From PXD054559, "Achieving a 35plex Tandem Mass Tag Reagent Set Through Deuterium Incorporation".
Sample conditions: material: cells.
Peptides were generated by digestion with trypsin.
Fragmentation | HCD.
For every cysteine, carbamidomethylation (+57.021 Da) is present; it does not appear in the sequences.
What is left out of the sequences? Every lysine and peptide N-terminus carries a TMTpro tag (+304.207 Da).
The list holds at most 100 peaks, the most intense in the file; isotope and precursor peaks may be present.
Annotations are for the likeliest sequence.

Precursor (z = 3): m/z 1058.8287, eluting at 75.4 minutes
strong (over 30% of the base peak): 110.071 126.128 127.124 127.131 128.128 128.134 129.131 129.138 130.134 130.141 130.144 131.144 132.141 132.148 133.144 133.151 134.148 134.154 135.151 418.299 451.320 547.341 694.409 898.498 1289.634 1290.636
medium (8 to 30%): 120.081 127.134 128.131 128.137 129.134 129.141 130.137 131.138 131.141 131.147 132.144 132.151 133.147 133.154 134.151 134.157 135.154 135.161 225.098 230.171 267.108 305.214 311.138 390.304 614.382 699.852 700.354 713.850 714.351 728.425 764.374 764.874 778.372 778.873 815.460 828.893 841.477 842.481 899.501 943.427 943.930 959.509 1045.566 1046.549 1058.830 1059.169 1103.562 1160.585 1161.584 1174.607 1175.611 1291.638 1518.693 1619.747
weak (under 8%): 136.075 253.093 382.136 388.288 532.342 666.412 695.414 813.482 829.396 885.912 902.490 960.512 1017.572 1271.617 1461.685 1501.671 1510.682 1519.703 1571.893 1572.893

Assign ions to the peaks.
451.32: y1, 614.38: y2, 728.43: y3, 815.46: y4, 902.49: y5, 959.51: y6, 1046.55: y7, 1103.56: y8, 1160.59: y9, 1461.69: y12, 1518.69: y13, 1619.75: y14, 418.30: b1, 547.34: b2, 694.41: b3, 841.48: b4, 898.50: b5, 1045.57: b6, 1174.61: b7, 1289.63: b8, 713.85: b9 2+, 778.37: b10 2+, 828.89: b11 2+, 885.91: b13 2+, 943.43: b14 2+, 1501.67: y13-NH3, 1271.62: b8-H2O, 390.30: a1, 666.41: a3, 813.48: a4, 1017.57: a6, 1058.83: precursor 3+, 225.10: int. DH-CO, 253.09: int. DH, 267.11: int. HE, 382.14: int. EDH, 110.07: imm. H, 120.08: imm. F, 136.08: imm. Y, 305.21: intact tag, 126.13: reporter ion, 127.12: reporter ion, 127.13: reporter ion, 127.13: reporter ion, 128.13: reporter ion, 128.13: reporter ion, 128.13: reporter ion, 128.14: reporter ion, 129.13: reporter ion, 129.13: reporter ion, 129.14: reporter ion, 129.14: reporter ion, 130.13: reporter ion, 130.14: reporter ion, 130.14: reporter ion, 130.14: reporter ion, 131.14: reporter ion, 131.14: reporter ion, 131.14: reporter ion, 131.15: reporter ion, 132.14: reporter ion, 132.14: reporter ion, 132.15: reporter ion, 132.15: reporter ion, 133.14: reporter ion, 133.15: reporter ion, 133.15: reporter ion, 133.15: reporter ion, 134.15: reporter ion, 134.15: reporter ion, 134.15: reporter ion, 134.16: reporter ion, 135.15: reporter ion, 135.15: reporter ion, 135.16: reporter ion, 695.41: b3 iso1, 714.35: b9 2+ iso1, 778.87: b10 2+ iso1, 829.40: b11 2+ iso1, 842.48: b4 iso1, 899.50: b5 iso1, 943.93: b14 2+ iso1, 960.51: y6 iso1, 1059.17: precursor 3+ iso1, 1161.58: y9 iso1, 1175.61: b7 iso1, 1290.64: b8 iso1, 1291.64: b8 iso2, 1519.70: y13 iso1

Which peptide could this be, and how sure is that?
LEFFGFEDHETGGDEGGSGSSNYK - 99%

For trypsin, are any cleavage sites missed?
No, none.

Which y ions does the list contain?
y1, y2, y3, y4, y5, y6, y7, y8, y9, y12, y13 and y14.

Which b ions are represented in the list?
b1, b2, b3, b4, b5, b6, b7, b8, b9, b10, b11, b13 and b14.

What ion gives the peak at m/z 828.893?
m/z 828.893 = b11 2+; the first 11 residues (LEFFGFEDHET), charge 2+.